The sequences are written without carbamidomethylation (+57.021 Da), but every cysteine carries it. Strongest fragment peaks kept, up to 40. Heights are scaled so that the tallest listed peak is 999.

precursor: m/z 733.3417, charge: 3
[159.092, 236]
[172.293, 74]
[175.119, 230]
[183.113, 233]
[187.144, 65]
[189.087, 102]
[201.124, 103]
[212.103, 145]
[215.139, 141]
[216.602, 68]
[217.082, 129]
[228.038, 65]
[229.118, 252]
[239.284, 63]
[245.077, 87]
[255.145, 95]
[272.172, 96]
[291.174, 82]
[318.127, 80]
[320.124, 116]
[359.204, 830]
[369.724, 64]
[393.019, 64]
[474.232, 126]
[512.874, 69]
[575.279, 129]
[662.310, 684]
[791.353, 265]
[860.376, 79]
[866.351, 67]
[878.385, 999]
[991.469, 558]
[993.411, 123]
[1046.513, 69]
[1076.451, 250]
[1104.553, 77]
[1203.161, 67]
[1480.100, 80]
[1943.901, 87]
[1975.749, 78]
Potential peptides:
1. IDGFDMWQTLLSESTDSPR 99%
PTMs: none
Elemental formula: C95H144N24O34S
Calculated mass: 2196.9997 Da
Backbone bonds with an ion: 12 of 18
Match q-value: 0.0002
Ions assigned: 159.092 -> W immonium; 175.119 -> y1; 187.144 -> internal TL-CO; 189.087 -> internal ST; 201.124 -> a2; 215.139 -> internal TL; 217.082 -> internal SE; 229.118 -> b2; 255.145 -> y2-NH3; 272.172 -> y2; 318.127 -> internal MW; 320.124 -> internal DGF; 359.204 -> y3; 474.232 -> y4; 575.279 -> y5; 662.310 -> y6; 791.353 -> y7; 860.376 -> y8-H2O; 878.385 -> y8; 991.469 -> y9; 993.411 -> b8; 1076.451 -> b9-H2O; 1104.553 -> y10

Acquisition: The proteins were cleaved with trypsin. Spectra from Q Exactive.